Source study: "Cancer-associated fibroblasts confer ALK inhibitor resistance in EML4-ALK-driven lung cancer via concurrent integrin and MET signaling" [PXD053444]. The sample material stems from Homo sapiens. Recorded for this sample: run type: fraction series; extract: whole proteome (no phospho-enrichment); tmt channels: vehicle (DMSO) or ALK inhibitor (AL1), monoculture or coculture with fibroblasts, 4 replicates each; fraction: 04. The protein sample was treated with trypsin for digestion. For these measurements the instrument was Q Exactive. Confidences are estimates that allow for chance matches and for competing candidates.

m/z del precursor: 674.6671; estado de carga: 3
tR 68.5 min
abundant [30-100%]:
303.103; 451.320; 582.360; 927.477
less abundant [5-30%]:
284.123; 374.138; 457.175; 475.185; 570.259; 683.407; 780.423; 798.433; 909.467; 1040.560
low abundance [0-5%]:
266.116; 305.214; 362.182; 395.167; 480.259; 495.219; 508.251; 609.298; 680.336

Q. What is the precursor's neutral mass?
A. The m/z less the proton mass (1.00728), all multiplied by 3, is 2020.979 Da.

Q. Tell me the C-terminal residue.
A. The residue is lysine (K).

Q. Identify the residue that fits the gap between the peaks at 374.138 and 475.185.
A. Measured gap 101.047 versus residue mass 101.048: a match to threonine (T).

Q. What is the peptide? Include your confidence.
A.
#1 (+42.01)-MEATLEQHLEDTMK(+304.21) (confidence 99%)

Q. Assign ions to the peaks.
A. b2+ (303.103), intact tag (305.214), b3+ (374.138), int(EQH) (395.167), y1+ (451.320), b4-H2O+ (457.175), b4+ (475.185), int(HLED) (495.219), int(LEQH) (508.251), b5-H2O+ (570.259), y2+ (582.360), y3+ (683.407), y4-H2O+ (780.423), y4+ (798.433), y5-H2O+ (909.467), y5+ (927.477), y6+ (1040.560)

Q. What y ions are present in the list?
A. y1, y2, y3, y4, y5 and y6.

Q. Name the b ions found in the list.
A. b2, b3 and b4.

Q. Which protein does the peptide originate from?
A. Ragulator complex protein LAMTOR5 (LAMTOR5, O43504), residues 1 to 14.

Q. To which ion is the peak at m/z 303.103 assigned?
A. m/z 303.103 is due to b2+, that is, the first 2 residues (ME), charge 1+.